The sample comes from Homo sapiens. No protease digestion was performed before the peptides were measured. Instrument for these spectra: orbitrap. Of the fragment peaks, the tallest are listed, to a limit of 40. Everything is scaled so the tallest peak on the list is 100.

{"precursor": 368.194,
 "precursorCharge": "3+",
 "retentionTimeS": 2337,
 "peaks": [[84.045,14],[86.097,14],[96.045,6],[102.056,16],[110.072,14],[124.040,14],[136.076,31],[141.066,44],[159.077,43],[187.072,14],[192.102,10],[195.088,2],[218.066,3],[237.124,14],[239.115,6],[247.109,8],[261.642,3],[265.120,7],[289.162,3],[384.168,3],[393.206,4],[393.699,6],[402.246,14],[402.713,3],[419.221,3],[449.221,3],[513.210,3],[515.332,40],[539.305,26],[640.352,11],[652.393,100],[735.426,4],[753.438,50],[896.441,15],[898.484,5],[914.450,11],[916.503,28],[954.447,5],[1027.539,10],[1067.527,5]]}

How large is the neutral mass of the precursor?
The value is 1101.560 Da, the product of (m/z − 1.00728) and 3.

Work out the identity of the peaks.
y3 (402.246), y4 (515.332), y5 (652.393), y6 (753.438), y7 (916.503), b2 (187.072), y6-H2O (735.426), y8-H2O (1027.539), b8-NH3 (954.447), a2 (159.077), YT-CO internal (237.124), TH internal (239.115), YT-H2O internal (247.109), YT internal (265.120), E-H2O immonium (84.045), L/I immonium (86.097), E immonium (102.056), H immonium (110.072), Y immonium (136.076)

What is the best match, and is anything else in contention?
GEYTHIRNI
Confidence in the match: 0.99
Alternatives: -